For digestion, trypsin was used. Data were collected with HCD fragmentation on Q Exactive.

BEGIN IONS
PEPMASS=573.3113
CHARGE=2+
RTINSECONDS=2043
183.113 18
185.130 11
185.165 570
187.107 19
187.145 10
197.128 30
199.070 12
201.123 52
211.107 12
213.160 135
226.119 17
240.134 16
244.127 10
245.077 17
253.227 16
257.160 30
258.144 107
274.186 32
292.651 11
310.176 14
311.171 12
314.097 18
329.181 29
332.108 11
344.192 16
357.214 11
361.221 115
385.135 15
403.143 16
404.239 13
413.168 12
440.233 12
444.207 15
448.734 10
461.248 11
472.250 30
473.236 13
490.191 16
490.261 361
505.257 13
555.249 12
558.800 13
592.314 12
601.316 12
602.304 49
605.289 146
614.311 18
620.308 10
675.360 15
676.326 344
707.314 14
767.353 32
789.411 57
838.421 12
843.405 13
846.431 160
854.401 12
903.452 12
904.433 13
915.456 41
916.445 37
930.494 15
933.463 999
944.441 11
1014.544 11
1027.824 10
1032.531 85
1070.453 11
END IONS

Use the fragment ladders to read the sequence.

The precursor has m/z 573.3113 and charge 2+, which gives a neutral mass of 1144.608 Da.

y series (read from the C-terminus; start 19.018, water plus a proton):
y2 274.186: +255.168 = maybe R + V; order not shown
y3 361.221: +87.035 = S
y4 490.261: +129.040 = E
y5 605.289: +115.028 = D
y6 676.326: +71.037 = A
y7 789.411: +113.085 = L/I
y8 846.431: +57.020 = G
y9 933.463: +87.032 = S
y10 1032.531: +99.068 = V
What remains between the final y ion and the whole peptide (MH+)? 113.08 = L/I

From a start of one proton (1.007), the b ions read from the N-terminal end:
b2 213.160: +212.153 = maybe L/I + V; order not shown
b4 357.214: +144.054 = maybe G + S; order not shown

Result: LVSGLADES{255.168}, incomplete where a mass is shown. Any L could be I.

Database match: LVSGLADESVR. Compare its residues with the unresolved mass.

The gap of 255.168 is VR, calculated 255.170.
Total: 1144.609 Da calculated, 1144.608 Da from the precursor.

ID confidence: 0.99
Fragment matches: 933.463 -> y9 | 185.165 -> a2 | 490.261 -> y4 | 676.326 -> y6 | 846.431 -> y8 | 605.289 -> y5 | 213.160 -> b2 | 361.221 -> y3 | 258.144 -> internal-SGL | 1032.531 -> y10 | 789.411 -> y7 | 915.456 -> y9-18 | 916.445 -> y9-17 | 274.186 -> y2 | 257.160 -> y2-17 | 472.250 -> y4-18 | 329.181 -> internal-SGLA | 187.107 -> internal-VS | 314.097 -> internal-DES-18 | 226.119 -> internal-VSG-18 | 245.077 -> internal-DE | 240.134 -> internal-SGL-18 | 403.143 -> internal-ADES | 344.192 -> y3-17 | 473.236 -> y4-17 | 357.214 -> b4 | 332.108 -> internal-DES | 185.130 -> internal-LA | 244.127 -> internal-VSG